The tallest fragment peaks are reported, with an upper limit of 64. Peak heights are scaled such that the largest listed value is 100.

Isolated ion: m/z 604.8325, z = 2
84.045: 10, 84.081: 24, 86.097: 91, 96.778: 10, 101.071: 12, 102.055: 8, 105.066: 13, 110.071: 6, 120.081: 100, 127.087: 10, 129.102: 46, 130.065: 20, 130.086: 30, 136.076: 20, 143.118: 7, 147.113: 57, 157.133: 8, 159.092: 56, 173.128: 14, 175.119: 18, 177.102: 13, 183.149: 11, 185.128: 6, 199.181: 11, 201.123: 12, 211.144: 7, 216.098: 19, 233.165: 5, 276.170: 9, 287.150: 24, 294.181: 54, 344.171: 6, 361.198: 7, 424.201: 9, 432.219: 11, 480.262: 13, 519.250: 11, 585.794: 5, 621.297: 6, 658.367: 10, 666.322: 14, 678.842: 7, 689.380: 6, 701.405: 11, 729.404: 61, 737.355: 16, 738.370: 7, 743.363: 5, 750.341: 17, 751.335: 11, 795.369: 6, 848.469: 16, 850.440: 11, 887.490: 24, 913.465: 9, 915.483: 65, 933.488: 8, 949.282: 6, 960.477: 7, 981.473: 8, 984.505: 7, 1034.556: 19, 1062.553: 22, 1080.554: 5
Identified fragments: y1 +K 147.113, y2 +F 294.181, y3 +W 480.262, y7 848.469, b2 +[+57.0215]-FR 361.198, b5 +PSL 658.367, b6 +A 729.404, b7 +W 915.483, b8 +F 1062.553, y1-H2O 129.102, y1-NH3 130.086, y2-H2O 276.170, b2-NH3 344.171, a1 177.102, a6 701.405, a7 887.490, a8 1034.556, internal-LA-CO 157.133, internal-SL-CO 173.128, internal-LA 185.128, internal-SL 201.123, Imm-K-NH3 84.081, Imm-L/I 86.097, Imm-F 120.081, Imm-W 159.092
Peptide call: [+57.0215]-FRPSLAWFK
ID confidence: 0.60
Measured neutral mass: 1207.650 Da

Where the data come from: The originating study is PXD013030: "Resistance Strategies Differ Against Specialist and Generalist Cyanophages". Recorded for this sample: organism: Synechococcus; treatment: cyanophage infection. Protein digestion was performed with trypsin. Mass spectrometer Q Exactive, fragmentation HCD.